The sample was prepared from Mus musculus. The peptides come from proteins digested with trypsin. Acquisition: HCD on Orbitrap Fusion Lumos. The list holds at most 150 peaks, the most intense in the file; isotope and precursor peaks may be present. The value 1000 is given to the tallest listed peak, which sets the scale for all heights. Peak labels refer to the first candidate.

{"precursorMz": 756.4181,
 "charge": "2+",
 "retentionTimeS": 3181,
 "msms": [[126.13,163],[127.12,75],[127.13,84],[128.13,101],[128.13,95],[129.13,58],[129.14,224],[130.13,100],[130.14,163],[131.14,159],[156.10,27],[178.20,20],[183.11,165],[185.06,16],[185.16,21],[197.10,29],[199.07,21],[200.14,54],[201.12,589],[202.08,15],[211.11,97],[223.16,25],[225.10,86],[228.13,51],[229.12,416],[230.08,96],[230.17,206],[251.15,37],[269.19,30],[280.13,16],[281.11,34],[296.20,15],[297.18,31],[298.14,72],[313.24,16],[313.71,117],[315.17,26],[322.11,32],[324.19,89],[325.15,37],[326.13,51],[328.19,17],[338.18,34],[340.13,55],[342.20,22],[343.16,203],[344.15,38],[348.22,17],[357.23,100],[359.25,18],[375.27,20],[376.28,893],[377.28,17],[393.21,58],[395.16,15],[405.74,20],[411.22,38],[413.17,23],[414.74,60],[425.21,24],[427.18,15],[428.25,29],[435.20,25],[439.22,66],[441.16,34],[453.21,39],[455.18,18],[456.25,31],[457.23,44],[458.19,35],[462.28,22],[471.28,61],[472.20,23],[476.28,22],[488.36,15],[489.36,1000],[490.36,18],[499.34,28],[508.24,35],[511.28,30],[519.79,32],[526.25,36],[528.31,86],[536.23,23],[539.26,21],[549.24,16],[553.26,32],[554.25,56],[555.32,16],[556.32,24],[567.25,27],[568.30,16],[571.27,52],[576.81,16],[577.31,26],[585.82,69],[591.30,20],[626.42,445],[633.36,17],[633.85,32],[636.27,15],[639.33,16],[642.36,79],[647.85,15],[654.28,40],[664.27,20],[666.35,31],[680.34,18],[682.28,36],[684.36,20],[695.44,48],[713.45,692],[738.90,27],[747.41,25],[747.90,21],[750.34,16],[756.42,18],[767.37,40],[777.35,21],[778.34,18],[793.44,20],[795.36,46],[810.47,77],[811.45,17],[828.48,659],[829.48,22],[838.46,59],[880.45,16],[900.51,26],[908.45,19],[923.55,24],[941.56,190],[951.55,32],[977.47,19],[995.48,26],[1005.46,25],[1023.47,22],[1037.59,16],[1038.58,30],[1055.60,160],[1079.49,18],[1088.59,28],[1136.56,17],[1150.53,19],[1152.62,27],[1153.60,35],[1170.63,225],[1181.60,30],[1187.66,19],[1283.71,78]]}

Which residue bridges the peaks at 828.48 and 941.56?
Observed 113.08, residue mass 113.08, matched to leucine or isoleucine (L/I).

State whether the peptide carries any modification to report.
Yes, namely a TMT 6/10/11-plex tag on K11.

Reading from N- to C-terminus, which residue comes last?
Lysine, K.

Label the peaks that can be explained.
y1 376.28
y2 489.36
y3 626.42
y4 713.45
y5 828.48
y5(2+) 414.74
y6 941.56
y6(2+) 471.28
y7 1055.60
y7(2+) 528.31
y8 1170.63
y8(2+) 585.82
y9 1283.71
y9(2+) 642.36
b2 229.12
b3 342.20
b4 457.23
b5 571.27
b6 684.36
b9 1023.47
b10 1136.56
y1-NH3 359.25
y4-H2O 695.44
y5-H2O 810.47
y5-NH3 811.45
y5-H2O(2+) 405.74
y6-H2O 923.55
y6-H2O(2+) 462.28
y7-H2O 1037.59
y7-NH3 1038.58
y7-NH3(2+) 519.79
y8-H2O 1152.62
y8-NH3 1153.60
y8-H2O(2+) 576.81
y8-NH3(2+) 577.31
y9-H2O(2+) 633.36
y9-NH3(2+) 633.85
b2-H2O 211.11
b3-H2O 324.19
b4-H2O 439.22
b5-H2O 553.26
b5-NH3 554.25
b6-H2O 666.35
b9-H2O 1005.46
a2 201.12
a9 995.48
precursor-H2O(2+) 747.41
precursor-NH3(2+) 747.90
precursor(2+) 756.42
internal-SH-CO 197.10
internal-NL-CO 200.14
internal-DN-CO 202.08
internal-HL-CO 223.16
internal-SH 225.10
internal-NL 228.13
internal-DN 230.08
internal-HL 251.15
internal-DSH-H2O 322.11
internal-VLD 328.19
internal-SHL 338.18
internal-DSH 340.13
internal-LDN 343.16
internal-LDSH 453.21
internal-LDNL 456.25
internal-DNLD 458.19
intact tag 230.17
tag reporter 126.13
tag reporter 127.12
tag reporter 127.13
tag reporter 128.13
tag reporter 128.13
tag reporter 129.13
tag reporter 129.14
tag reporter 130.13
tag reporter 130.14
tag reporter 131.14
y1 iso1 377.28
y2 iso1 490.36
y5 iso1 829.48

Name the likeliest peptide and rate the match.
#1 EVLDNLDSHLK[+229.1629] - 0.99

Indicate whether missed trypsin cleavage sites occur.
None present.

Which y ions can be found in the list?
y1, y2, y3, y4, y5, y6, y7, y8 and y9.

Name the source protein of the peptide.
L-gulonolactone oxidase (Gulo, P58710), residues 201 to 211.